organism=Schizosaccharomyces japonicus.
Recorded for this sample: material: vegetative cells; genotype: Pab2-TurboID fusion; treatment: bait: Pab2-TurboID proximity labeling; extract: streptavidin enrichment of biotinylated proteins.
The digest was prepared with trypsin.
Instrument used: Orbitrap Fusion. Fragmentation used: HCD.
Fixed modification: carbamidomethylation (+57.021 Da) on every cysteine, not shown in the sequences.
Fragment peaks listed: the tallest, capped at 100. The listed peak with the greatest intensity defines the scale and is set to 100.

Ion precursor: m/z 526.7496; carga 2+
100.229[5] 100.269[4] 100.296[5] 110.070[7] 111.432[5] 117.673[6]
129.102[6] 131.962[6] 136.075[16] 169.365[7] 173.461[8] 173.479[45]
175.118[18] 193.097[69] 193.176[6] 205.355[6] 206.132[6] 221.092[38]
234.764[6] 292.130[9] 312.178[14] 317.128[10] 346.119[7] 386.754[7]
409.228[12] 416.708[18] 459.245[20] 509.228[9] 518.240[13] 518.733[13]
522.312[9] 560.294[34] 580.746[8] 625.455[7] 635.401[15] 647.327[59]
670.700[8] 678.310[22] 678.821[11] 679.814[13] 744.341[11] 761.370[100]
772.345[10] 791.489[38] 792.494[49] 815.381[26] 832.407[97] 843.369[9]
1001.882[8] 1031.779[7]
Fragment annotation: y(6) (761.370), y(7) (832.407), a(2) (193.097), y(5) (647.327), b(2) (221.092), y(4) (560.294), y(7)-NH3 (815.381), y(3) (459.245), y(1) (175.118), y(7) 2+ (416.708), imm(Y) (136.075), y(2) (312.178), precursor-NH3 2+ (518.240), y(6)-NH3 (744.341), b(3) (292.130), imm(H) (110.070)
Sequences that fit:
#1 GYANSTFHR, firm
Modifications: none; Explained intensity: 58%; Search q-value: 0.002; Taxon: Schizosaccharomyces japonicus; Cleavage: one end was not made by the enzyme